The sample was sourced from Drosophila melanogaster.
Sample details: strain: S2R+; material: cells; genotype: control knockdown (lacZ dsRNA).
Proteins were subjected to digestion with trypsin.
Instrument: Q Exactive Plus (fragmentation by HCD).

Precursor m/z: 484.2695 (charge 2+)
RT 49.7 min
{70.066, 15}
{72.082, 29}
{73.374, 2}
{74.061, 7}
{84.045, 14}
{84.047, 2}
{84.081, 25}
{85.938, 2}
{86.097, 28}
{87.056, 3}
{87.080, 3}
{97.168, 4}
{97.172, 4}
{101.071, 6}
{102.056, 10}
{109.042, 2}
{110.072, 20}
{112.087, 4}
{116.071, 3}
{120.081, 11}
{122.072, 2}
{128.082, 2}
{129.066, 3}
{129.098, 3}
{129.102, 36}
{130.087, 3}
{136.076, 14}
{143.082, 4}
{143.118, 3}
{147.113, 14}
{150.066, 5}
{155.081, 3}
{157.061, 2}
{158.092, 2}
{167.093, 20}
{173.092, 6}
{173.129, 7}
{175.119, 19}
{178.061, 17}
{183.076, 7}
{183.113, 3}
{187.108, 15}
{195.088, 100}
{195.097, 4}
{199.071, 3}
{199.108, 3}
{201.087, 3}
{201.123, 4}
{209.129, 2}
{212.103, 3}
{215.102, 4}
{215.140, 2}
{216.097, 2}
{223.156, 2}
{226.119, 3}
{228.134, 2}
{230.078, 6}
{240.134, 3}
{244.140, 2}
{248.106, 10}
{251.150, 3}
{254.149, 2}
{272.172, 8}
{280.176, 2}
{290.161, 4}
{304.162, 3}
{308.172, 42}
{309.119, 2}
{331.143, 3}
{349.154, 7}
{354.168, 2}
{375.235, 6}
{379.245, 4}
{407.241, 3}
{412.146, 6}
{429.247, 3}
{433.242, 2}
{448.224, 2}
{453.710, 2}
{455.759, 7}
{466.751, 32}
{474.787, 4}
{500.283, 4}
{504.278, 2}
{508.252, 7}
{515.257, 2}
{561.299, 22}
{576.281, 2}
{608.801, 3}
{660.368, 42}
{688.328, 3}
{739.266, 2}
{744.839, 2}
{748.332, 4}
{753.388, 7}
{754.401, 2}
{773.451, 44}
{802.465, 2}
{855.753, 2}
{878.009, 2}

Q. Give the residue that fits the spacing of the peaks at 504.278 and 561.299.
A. Taking the difference yields 57.021, in agreement with glycine (G), residue mass 57.021.

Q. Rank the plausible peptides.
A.
- GHLVGESLR, 99%

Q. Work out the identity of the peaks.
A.
175.119  y(1)
375.235  y(3)
504.278  y(4)
561.299  y(5)
660.368  y(6)
773.451  y(7)
455.759  y(8)^2+
195.088  b(2)
308.172  b(3)
407.241  b(4)
158.092  y(1)-NH3
290.161  b(3)-H2O
167.093  a(2)
280.176  a(3)
379.245  a(4)
173.129  int(SL-CO)
183.113  int(SL-H2O)
201.123  int(SL)
223.156  int(HL-CO)
251.150  int(HL)
72.082  immonium V
84.045  immonium E-H2O
86.097  immonium L/I
102.056  immonium E
110.072  immonium H
112.087  immonium R-NH3

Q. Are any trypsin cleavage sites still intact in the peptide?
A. No, none.

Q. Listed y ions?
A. y1, y3, y4, y5, y6, y7 and y8.

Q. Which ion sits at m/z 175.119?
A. Peak m/z 175.119 -> y(1): the last residue (R), charge 1+.

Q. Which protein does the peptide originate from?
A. LDL receptor protein 1, isoform F (LRP1, A0A0B4KFD1), residues 1423 to 1431.